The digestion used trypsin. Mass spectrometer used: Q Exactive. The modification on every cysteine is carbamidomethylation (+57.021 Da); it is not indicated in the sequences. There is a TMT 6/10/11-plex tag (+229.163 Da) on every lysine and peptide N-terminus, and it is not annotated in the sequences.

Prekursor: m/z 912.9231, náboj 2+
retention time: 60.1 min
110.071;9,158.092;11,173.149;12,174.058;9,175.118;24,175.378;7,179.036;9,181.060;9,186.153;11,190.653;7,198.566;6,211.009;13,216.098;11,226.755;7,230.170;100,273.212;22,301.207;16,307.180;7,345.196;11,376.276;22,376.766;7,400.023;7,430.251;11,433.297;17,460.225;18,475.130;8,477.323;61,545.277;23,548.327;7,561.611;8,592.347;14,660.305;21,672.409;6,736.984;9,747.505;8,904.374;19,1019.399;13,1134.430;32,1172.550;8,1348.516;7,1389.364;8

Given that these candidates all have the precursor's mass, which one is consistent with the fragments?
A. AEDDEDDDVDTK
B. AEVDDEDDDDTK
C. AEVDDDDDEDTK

A fits best.

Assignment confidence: near certain, 99%
Fragment ions: 230.170 = intact tag, 273.212 = a1, 301.207 = b1, 376.276 = y1, 430.251 = b2, 475.130 = int(DDED), 477.323 = y2, 545.277 = b3, 592.347 = y3, 660.305 = b4, 904.374 = b6, 1019.399 = b7, 1134.430 = b8, 1348.516 = b10